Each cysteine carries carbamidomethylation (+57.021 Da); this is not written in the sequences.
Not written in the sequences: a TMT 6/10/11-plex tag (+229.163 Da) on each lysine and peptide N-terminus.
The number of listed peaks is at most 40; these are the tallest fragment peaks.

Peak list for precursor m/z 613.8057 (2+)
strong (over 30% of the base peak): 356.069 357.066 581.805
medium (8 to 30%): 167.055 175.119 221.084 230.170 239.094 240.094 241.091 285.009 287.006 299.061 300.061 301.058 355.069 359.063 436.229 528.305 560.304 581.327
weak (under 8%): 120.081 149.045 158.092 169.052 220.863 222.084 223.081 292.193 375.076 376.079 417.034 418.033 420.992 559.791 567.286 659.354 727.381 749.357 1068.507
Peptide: M(+15.99)TPTDNFR - 90%
Modified residues: oxidation on M1
Chemical formula: C49[13C]4H84N13[15N]O17S
Monoisotopic mass: 1225.5964 Da
Error: +0.4 ppm
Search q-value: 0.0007
Observed mass: 1225.597 Da
Residues whose order the peaks leave open: M1-T2, P3-D5, N6-F7
What each peak is: parent-CH4SO^2+ (581.805), y1 (175.119), y3 (436.229), tag ion (230.170), b5-CH4SO (727.381), y6 (749.357), immonium F (120.081), y1-NH3 (158.092)

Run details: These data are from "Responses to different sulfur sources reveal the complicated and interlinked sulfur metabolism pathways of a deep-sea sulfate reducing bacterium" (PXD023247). The sample analysed here came from Oceanidesulfovibrio marinus. The sample: run type: fraction series; strain: CS1; material: cells. For digestion, trypsin was used. Spectra were acquired by HCD fragmentation; the instrument was Q Exactive Plus.